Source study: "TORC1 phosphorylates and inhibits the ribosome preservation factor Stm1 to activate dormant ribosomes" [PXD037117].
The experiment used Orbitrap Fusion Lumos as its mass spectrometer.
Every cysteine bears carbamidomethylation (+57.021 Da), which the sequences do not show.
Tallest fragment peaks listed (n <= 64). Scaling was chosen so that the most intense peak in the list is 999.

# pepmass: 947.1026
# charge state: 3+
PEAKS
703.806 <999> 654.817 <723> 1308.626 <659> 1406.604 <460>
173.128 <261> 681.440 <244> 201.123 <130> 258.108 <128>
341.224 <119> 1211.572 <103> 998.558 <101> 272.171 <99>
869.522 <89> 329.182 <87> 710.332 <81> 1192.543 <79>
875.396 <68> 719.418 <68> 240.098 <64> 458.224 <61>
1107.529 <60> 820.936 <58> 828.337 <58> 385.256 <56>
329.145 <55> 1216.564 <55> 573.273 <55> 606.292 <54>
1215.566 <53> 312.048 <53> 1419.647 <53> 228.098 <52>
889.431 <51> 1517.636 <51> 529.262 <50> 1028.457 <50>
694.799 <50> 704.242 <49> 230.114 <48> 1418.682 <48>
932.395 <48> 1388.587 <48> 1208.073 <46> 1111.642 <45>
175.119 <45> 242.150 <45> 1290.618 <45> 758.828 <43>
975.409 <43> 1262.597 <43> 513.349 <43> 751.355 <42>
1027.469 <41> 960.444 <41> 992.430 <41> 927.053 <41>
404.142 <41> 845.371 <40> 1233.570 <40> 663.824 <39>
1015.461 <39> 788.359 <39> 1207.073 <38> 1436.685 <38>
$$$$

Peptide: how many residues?
Length: 26 residues.

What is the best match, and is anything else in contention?
TVQEASSNDLFLQPPVS[Phospho]ASNTSHSSR
ID confidence: 0.95
Next best: TVQEASSNDLFLQPPVSAS[Phospho]NTSHSSR - 0.05
Same sequence; the site is what is uncertain.

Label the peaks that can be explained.
173.13 [a2]; 175.12 [y1]; 201.12 [b2]; 230.11 [QE-CO internal]; 240.10 [QE-H2O internal]; 242.15 [LQ internal]; 258.11 [QE internal]; 329.15 [QEA internal]; 329.18 [b3]; 404.14 [SSND internal]; 458.22 [b4]; 529.26 [b5]; 573.27 [y5]; 606.29 [y12-H3PO4²⁺]; 654.82 [y13-H3PO4²⁺]; 694.80 [y13-H2O²⁺]; 703.81 [y13²⁺]; 758.83 [y14-H2O²⁺]; 788.36 [y7]; 875.40 [y8]; 932.40 [b9]; 1015.46 [y10-H3PO4]; 1027.47 [b10-H2O]; 1028.46 [b10-NH3]; 1192.54 [b11]; 1207.07 [y23-H3PO4²⁺]; 1211.57 [y12-H3PO4]; 1308.63 [y13-H3PO4]; 1388.59 [y13-H2O]; 1406.60 [y13]; 1436.69 [y14-H3PO4]; 1517.64 [y14-NH3]

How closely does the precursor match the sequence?
Referenced to the computed m/z of 947.1013, the error is +1.3 ppm.

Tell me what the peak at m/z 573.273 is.
The peak at m/z 573.273 is the ion y5, which here means the last 5 residues (SHSSR), charge 1+.